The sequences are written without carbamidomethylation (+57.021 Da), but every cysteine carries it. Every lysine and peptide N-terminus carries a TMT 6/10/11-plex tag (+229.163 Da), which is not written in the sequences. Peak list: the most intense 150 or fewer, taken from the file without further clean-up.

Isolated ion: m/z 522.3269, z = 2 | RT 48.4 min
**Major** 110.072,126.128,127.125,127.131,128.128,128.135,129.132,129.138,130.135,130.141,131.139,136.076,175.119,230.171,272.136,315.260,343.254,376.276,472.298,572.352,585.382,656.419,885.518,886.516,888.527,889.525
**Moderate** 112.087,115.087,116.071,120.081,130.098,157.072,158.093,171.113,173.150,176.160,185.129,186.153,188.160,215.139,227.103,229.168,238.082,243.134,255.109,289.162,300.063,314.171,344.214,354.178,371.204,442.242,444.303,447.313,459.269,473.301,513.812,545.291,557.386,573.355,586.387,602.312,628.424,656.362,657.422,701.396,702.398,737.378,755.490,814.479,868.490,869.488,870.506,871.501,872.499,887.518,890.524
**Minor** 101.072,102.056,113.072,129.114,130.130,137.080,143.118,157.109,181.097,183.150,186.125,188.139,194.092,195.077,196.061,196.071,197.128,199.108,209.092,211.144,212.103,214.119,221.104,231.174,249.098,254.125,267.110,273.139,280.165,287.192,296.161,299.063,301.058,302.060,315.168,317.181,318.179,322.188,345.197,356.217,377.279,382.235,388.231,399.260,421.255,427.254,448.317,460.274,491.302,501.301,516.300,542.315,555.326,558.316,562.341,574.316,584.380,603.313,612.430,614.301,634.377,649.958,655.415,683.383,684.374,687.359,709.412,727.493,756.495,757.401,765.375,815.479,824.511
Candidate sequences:
1) LELAVNR [99%]
PTMs: only the fixed ones
Explained intensity: 72%
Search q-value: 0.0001
Precursor neutral mass: 1042.639 Da
Fragment ions: imm. E = 102.056, imm. R-NH3 = 112.087, reporter = 126.128, reporter = 127.125, reporter = 127.131, reporter = 128.128, reporter = 128.135, imm. R = 129.114, reporter = 129.132, reporter = 129.138, reporter = 130.130, reporter = 130.135, reporter = 130.141, reporter = 131.139, internal AV-CO = 143.118, y1-H2O = 157.109, y1-NH3 = 158.093, internal AV = 171.113, y1 = 175.119, internal LA = 185.129, internal VN-CO = 186.125, internal VN = 214.119, internal EL-CO = 215.139, whole tag = 230.171, whole tag 13C = 231.174, internal EL = 243.134, y2-NH3 = 272.136, y2-NH3 13C = 273.139, y2 = 289.162, internal ELA-H2O = 296.161, internal ELA = 314.171, a1 = 315.260, b1 = 343.254, y3-NH3 = 371.204, y3 = 388.231, y4-NH3 = 442.242, a2 = 444.303, y4 = 459.269, y4 13C = 460.274, b2 = 472.298, b2 13C = 473.301, precursor-NH3++ = 513.812, y5-NH3 = 555.326, a3 = 557.386, y5 = 572.352, y5 13C = 573.355, b3 = 585.382, b3 13C = 586.387, a4 = 628.424, b4 = 656.419, b4 13C = 657.422, y6-H2O = 683.383, y6-NH3 = 684.374, y6 = 701.396, y6 13C = 702.398, a5 = 727.493, b5 = 755.490, b5 13C = 756.495

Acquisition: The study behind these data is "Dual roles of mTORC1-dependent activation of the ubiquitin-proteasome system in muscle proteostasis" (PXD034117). The material is from Mus musculus. The proteins had been digested by trypsin. Run on Q Exactive HF.